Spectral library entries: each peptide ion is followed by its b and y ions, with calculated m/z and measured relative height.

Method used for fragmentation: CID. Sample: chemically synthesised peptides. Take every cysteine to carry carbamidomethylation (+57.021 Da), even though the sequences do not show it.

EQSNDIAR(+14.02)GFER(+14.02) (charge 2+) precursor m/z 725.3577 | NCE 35
[258.108,10] b2;
[318.177,20] y2;
[382.214,10] y6 2+;
[438.756,999] y7 2+;
[465.246,30] y3;
[496.270,40] y8 2+;
[522.267,290] y4;
[553.291,30] y9 2+;
[574.210,20] b5;
[596.807,80] y10 2+;
[660.836,280] y11 2+;
[687.294,20] b6;
[692.384,90] y5;
[763.421,20] y6;
[876.505,80] y7;
[928.448,50] b8;
[985.470,20] b9;
[1132.538,40] b10;
[1261.581,260] b11;
[1320.666,20] y11

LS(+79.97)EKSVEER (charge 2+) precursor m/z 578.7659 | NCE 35
[175.119,80] y1;
[281.090,30] b2;
[304.162,999] y2;
[313.133,10] b5 2+;
[374.203,50] y6 2+;
[433.204,110] y3;
[438.725,270] y7 2+;
[538.227,60] b4;
[619.305,390] y5;
[625.259,10] b5;
[724.328,20] b6;
[747.400,100] y6;
[853.370,190] b7;
[876.442,80] y7;
[982.413,30] b8

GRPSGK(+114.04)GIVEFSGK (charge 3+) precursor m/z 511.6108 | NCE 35
[204.134,20] y2;
[214.130,110] b2;
[291.166,50] y3;
[311.183,30] b3;
[333.676,40] y6 2+;
[349.191,480] b6 2+;
[377.701,150] b7 2+;
[390.219,30] y7 2+;
[398.215,50] b4;
[418.729,20] y8 2+;
[434.243,749] b8 2+;
[438.235,160] y4;
[455.236,80] b5;
[483.778,490] b9 2+;
[539.798,70] y9 2+;
[548.299,110] b10 2+;
[567.277,410] y5;
[568.309,120] y10 2+;
[621.833,70] b11 2+;
[660.351,170] y12 2+;
[665.349,60] b12 2+;
[666.346,999] y6;
[693.860,40] b13 2+;
[697.374,120] b6;
[754.395,70] b7;
[779.430,140] y7;
[836.451,340] y8;
[867.480,30] b8

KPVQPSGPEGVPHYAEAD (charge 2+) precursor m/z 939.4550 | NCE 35
[325.223,40] b3;
[405.162,20] y4;
[453.282,40] b4;
[568.225,50] y5;
[637.367,50] b6;
[655.846,70] b13 2+;
[694.388,40] b7;
[705.284,60] y6;
[713.318,70] y14 2+;
[737.378,310] b14 2+;
[772.896,310] b15 2+;
[777.347,50] y15 2+;
[791.441,30] b8;
[802.337,669] y7;
[826.881,20] y16 2+;
[837.418,569] b16 2+;
[872.936,460] b17 2+;
[875.408,200] y17 2+;
[901.405,60] y8;
[920.484,100] b9;
[958.427,60] y9;
[977.505,40] b10;
[1076.573,999] b11;
[1173.626,40] b12;
[1184.522,40] y11;
[1241.543,60] y12;
[1310.685,100] b13;
[1328.575,20] y13;
[1425.628,220] y14;
[1553.687,30] y15;
[1652.755,20] y16

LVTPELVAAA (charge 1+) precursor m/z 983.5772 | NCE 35
[540.303,50] b5;
[653.387,110] b6;
[670.377,160] y7;
[752.455,260] b7;
[771.425,110] y8;
[823.492,340] b8;
[870.493,30] y9;
[894.529,999] b9

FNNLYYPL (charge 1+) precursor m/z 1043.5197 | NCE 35
[392.218,20] y3;
[489.246,30] b4;
[652.309,160] b5;
[668.365,20] y5;
[782.408,40] y6;
[815.372,999] b6;
[896.451,20] y7;
[912.425,30] b7

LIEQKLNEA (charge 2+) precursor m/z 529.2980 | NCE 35
[219.098,80] y2;
[227.175,290] b2;
[333.140,50] y3;
[351.693,10] y6 2+;
[356.218,80] b3;
[416.214,150] y7 2+;
[420.253,70] b7 2+;
[446.225,100] y4;
[472.756,90] y8 2+;
[484.277,280] b4;
[484.774,999] b8 2+;
[574.320,60] y5;
[612.372,40] b5;
[702.378,170] y6;
[725.456,90] b6;
[831.421,759] y7;
[839.499,140] b7

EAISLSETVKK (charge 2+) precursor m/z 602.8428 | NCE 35
[201.087,190] b2;
[275.208,80] y2;
[314.171,70] b3;
[374.276,40] y3;
[401.203,70] b4;
[402.745,30] y7 2+;
[446.261,280] y8 2+;
[475.324,150] y4;
[502.803,659] y9 2+;
[514.287,30] b5;
[529.790,10] b10 2+;
[538.322,220] y10 2+;
[691.398,979] y6;
[730.362,20] b7;
[804.483,390] y7;
[831.409,10] b8;
[891.515,999] y8;
[930.478,20] b9;
[1004.599,160] y9;
[1058.573,30] b10

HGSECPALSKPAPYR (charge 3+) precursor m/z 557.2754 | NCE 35
[195.088,30] b2;
[282.120,10] b3;
[302.166,40] y5 2+;
[334.626,50] b6 2+;
[366.214,30] y6 2+;
[370.145,50] b7 2+;
[409.730,20] y7 2+;
[411.162,20] b4;
[426.687,30] b8 2+;
[435.235,50] y3;
[466.272,20] y8 2+;
[470.203,40] b9 2+;
[506.272,30] y4;
[534.251,20] b10 2+;
[550.317,30] y10 2+;
[571.193,90] b5;
[582.777,10] b11 2+;
[603.325,999] y5;
[630.332,50] y11 2+;
[694.853,40] y12 2+;
[731.420,50] y6;
[738.369,180] y13 2+;
[739.283,180] b7;
[766.880,420] y14 2+;
[818.452,140] y7;
[852.367,220] b8;
[931.536,30] y8;
[939.399,200] b9;
[1067.494,20] b10;
[1099.626,10] y10

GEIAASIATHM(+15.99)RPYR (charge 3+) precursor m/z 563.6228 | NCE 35
[187.071,50] b2;
[300.155,100] b3;
[369.689,30] y5 2+;
[371.193,60] b4;
[438.219,30] y6 2+;
[442.230,50] b5;
[488.743,90] y7 2+;
[524.261,140] y8 2+;
[529.262,30] b6;
[580.803,170] y9 2+;
[624.319,659] y10 2+;
[627.817,70] b12 2+;
[659.838,999] y11 2+;
[695.356,909] y12 2+;
[751.898,779] y13 2+

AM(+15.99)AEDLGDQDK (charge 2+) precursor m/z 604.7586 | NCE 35
[219.080,130] b2;
[262.140,30] y2;
[290.117,90] b3;
[390.198,60] y3;
[419.159,90] b4;
[505.225,80] y4;
[534.186,130] b5;
[562.247,440] y5;
[569.240,130] y10 2+;
[647.271,170] b6;
[675.331,190] y6;
[704.292,40] b7;
[790.358,290] y7;
[819.319,70] b8;
[919.400,260] y8;
[947.378,40] b9;
[990.437,999] y9;
[1062.404,40] b10

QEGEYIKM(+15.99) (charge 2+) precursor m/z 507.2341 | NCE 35
[166.053,180] y1;
[258.108,100] b2;
[294.148,919] y2;
[350.173,120] y5 2+;
[378.683,80] y6 2+;
[407.232,480] y3;
[424.711,30] b7 2+;
[444.173,50] b4;
[570.296,999] y4;
[607.236,20] b5;
[699.338,40] y5;
[720.320,70] b6;
[756.360,350] y6;
[848.415,110] b7;
[885.402,10] y7

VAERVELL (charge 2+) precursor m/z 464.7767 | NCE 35
[132.102,30] y1;
[171.113,130] b2;
[245.186,450] y2;
[300.155,20] b3;
[342.687,60] b6 2+;
[374.229,50] y3;
[379.724,40] y6 2+;
[399.229,659] b7 2+;
[415.243,20] y7 2+;
[456.257,190] b4;
[473.297,20] y4;
[555.325,160] b5;
[629.398,70] y5;
[684.367,789] b6;
[758.441,440] y6;
[797.452,999] b7;
[829.478,110] y7